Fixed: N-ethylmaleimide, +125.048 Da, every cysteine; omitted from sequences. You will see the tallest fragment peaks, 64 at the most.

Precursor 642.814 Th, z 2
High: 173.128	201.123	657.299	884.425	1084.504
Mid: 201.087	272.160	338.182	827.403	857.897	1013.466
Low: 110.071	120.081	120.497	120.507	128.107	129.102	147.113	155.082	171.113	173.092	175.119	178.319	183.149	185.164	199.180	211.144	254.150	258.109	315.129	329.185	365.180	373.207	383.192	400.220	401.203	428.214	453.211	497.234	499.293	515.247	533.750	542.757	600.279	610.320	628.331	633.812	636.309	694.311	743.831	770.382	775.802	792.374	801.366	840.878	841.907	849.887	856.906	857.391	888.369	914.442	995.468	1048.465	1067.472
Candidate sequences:
#1 TVAEGGIGFDYR, 99%
Formula: C57H85N15O19
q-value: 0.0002
Observed mass: 1283.613 Da
Stretches of unproven order: T1-V2
Peak assignments: 120.08 [imm(F)], 171.11 [int. VA], 173.09 [int. AE-CO], 173.13 [a2], 175.12 [y1], 201.09 [int. AE], 201.12 [b2], 254.15 [b3-H2O], 258.11 [int. AEG], 272.16 [b3], 315.13 [int. AEGG], 338.18 [y2], 373.21 [a4], 383.19 [b4-H2O], 401.20 [b4], 453.21 [y3], 497.23 [b6-H2O], 515.25 [b6], 533.75 [y10-H2O²⁺], 542.76 [y10²⁺], 600.28 [y4], 610.32 [b7-H2O], 628.33 [b7], 633.81 [precursor-H2O²⁺], 657.30 [y5], 770.38 [y6], 827.40 [y7], 884.43 [y8], 1013.47 [y9], 1067.47 [y10-NH3], 1084.50 [y10]

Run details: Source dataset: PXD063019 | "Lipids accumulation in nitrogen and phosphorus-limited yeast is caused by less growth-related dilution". The study's record names Yarrowia lipolytica and Rhodotorula toruloides. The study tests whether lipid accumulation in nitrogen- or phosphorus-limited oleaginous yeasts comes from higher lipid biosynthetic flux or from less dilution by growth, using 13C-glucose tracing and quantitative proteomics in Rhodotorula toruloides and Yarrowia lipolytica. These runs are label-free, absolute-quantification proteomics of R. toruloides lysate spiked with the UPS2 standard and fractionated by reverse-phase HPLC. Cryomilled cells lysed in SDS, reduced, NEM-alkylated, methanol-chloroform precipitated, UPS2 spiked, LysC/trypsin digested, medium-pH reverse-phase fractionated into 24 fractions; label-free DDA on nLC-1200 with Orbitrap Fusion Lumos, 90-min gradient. Conditions of this sample: strain: IFO0880; material: cells; method: label-free data-dependent acquisition, Orbitrap Fusion Lumos. The enzyme used for digestion was trypsin. Note that fragmentation was by HCD.